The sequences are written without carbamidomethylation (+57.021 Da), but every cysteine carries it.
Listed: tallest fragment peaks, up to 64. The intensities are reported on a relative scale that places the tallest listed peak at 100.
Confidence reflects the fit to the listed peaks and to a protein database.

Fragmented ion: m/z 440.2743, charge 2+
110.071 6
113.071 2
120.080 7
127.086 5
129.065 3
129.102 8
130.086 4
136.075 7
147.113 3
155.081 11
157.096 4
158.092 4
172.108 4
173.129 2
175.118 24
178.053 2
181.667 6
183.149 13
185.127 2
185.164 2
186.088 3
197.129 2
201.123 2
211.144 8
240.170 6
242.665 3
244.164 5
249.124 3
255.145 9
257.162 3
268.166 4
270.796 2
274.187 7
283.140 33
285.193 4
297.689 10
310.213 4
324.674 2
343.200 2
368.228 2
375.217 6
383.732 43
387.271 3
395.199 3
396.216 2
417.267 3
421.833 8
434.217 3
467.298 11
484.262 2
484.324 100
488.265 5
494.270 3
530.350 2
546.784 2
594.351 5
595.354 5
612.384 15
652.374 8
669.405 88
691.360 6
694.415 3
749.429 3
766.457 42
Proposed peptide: LPGQPLVR (prob. 0.99)
Modified residues: none; Formula: C40H70N12O10; Mass error: +0.3 ppm; Matched intensity: 75%; Bonds covered: 7 of 7; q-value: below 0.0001; Protein match: Conserved protein (Rv2054, O86353); Position in protein: 196-203; Species: Mycobacterium tuberculosis; Observed mass: 878.534 Da; Residues whose order the peaks leave open: none
Peaks accounted for:
127.086	int(PG-CO)
155.081	int(PG)
158.092	y(1)-NH3
175.118	y(1)
183.149	a(2)
186.088	int(GQ)
211.144	b(2)
240.170	a(3)
242.665	y(4)²⁺
257.162	y(2)-NH3
268.166	b(3)
274.187	y(2)
283.140	int(PGQ)
310.213	int(PLV)
375.217	y(7)-NH3²⁺
383.732	y(7)²⁺
387.271	y(3)
467.298	y(4)-NH3
484.324	y(4)
595.354	y(5)-NH3
612.384	y(5)
652.374	y(6)-NH3
669.405	y(6)
749.429	y(7)-NH3
766.457	y(7)

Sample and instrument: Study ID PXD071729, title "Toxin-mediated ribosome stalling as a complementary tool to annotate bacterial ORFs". The sample analysed here came from Mycobacterium tuberculosis H37Rv. Protein digestion was performed with trypsin. For these measurements the instrument was Orbitrap Eclipse.